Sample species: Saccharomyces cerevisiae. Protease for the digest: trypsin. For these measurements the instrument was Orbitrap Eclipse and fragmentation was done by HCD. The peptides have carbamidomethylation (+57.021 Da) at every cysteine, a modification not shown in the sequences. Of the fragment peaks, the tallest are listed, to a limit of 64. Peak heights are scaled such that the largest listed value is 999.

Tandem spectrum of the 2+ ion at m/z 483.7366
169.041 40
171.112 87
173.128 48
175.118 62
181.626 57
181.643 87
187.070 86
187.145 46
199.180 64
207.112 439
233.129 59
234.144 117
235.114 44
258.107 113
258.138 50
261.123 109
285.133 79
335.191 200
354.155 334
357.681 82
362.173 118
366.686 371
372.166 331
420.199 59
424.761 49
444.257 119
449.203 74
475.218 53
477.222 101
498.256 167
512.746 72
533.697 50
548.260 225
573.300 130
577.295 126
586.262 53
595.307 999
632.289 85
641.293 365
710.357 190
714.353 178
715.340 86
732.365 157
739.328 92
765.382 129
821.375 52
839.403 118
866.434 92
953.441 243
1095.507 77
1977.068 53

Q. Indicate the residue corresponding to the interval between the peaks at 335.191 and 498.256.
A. The distance between the peaks is 163.065, which fits the residue mass of tyrosine (Y), 163.063.

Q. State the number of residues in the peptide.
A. The peptide has 8 residues.

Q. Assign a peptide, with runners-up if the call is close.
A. SFHPYTSK
Chance of being right: 99%

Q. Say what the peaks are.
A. 207.112 is a2 | 233.129 is internal PY-CO | 234.144 is y2 | 235.114 is b4++ | 261.123 is internal PY | 285.133 is internal FH | 335.191 is y3 | 354.155 is b3-H2O | 357.681 is y6-H2O++ | 362.173 is internal PYT | 366.686 is y6++ | 372.166 is b3 | 449.203 is internal PYTS | 475.218 is precursor-NH3++ | 498.256 is y4 | 577.295 is y5-H2O | 595.307 is y5 | 632.289 is b5 | 714.353 is y6-H2O | 715.340 is y6-NH3 | 732.365 is y6